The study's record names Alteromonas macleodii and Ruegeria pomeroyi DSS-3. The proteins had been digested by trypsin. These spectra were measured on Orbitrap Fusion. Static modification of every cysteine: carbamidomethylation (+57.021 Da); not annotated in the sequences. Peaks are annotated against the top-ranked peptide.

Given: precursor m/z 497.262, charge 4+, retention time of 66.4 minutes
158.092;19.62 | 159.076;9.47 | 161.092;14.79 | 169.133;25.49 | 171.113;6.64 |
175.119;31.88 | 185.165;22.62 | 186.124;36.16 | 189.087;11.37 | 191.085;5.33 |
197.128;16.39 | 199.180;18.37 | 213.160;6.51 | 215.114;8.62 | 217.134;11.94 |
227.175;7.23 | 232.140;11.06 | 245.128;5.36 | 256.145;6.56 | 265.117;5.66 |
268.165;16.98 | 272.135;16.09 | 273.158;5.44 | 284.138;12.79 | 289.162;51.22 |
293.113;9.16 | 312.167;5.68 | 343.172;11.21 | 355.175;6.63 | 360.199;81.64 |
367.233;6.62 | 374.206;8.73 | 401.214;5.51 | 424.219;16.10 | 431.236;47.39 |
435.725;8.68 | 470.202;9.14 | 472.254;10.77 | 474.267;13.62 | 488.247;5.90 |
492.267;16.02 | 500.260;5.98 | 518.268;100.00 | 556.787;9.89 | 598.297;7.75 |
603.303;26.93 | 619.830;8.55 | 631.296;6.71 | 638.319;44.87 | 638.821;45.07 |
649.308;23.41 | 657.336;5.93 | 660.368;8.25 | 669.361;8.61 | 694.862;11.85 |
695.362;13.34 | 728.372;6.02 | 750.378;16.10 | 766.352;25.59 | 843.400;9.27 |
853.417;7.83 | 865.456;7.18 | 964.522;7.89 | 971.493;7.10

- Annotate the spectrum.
  175.119 y1; 232.140 y2; 289.162 y3; 360.199 y4; 431.236 y5; 518.268 y6; 649.308 y7; 189.087 b2; 374.206 b4; 657.336 b6; 728.372 b7; 843.400 b8; 971.493 b9; 619.830 b12 2+; 669.361 b13 2+; 158.092 y1-NH3; 215.114 y2-NH3; 272.135 y3-NH3; 343.172 y4-NH3; 500.260 y6-H2O; 631.296 y7-H2O; 161.092 a2; 159.076 internal SA; 169.133 internal PV-CO; 171.113 internal VA; 186.124 internal GK; 197.128 internal PV; 256.145 internal PW-CO; 268.165 internal PVA; 284.138 internal PW; 355.175 internal PWA; 367.233 internal PVAV; 470.202 internal PWAD; 598.297 internal PWADK

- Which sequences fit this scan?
  TSGKPWADKPVAVMSAAGGR
Estimated confidence: high, 99%

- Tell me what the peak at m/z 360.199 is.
  The ion observed at m/z 360.199 is y4. It represents the last 4 residues (AGGR), charge 1+.